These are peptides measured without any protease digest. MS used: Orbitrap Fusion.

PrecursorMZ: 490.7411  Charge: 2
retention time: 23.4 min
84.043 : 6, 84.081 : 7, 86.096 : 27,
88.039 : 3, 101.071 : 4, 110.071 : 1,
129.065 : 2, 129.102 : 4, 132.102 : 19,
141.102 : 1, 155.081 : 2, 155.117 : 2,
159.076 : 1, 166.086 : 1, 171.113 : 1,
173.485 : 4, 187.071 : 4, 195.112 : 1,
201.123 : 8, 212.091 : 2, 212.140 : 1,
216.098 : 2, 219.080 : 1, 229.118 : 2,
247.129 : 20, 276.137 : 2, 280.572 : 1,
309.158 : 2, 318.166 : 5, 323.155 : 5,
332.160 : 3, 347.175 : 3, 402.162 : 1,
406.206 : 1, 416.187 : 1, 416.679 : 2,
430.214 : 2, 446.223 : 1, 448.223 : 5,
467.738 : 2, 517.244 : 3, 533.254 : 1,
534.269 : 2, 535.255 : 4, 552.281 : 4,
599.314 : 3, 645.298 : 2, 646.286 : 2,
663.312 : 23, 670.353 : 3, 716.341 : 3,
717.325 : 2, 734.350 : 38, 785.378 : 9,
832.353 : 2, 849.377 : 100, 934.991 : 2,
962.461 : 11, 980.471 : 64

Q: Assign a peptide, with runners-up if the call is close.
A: KM(ox)ATSQADI
Assignment confidence: 99%

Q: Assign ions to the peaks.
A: imm. Q-NH3 (84.043); imm. K-NH3 (84.081); imm. L/I (86.096); imm. D (88.039); imm. Q (101.071); y1 (132.102); int(AD-CO) (159.076); int(AD) (187.071); b2-CH4SO (212.140); int(SQ) (216.098); int(M(ox)A) (219.080); y2-H2O (229.118); y2 (247.129); b2 (276.137); y3 (318.166); b6-H2O^2 (323.155); b6^2 (332.160); b3 (347.175); int(SQAD) (402.162); b8-H2O^2 (416.187); b8-NH3^2 (416.679); b4-H2O (430.214); y4 (446.223); b4 (448.223); b5-H2O (517.244); y5 (533.254); b5 (535.255); b6-CH4SO (599.314); b6-H2O (645.298); b6-NH3 (646.286); b6 (663.312); b7-CH4SO (670.353); b7-H2O (716.341); b7-NH3 (717.325); b7 (734.350); b8-CH4SO (785.378); b8-NH3 (832.353); b8 (849.377); precursor (980.471)

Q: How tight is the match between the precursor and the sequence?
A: Expected m/z 490.7395; deviation +3.3 ppm.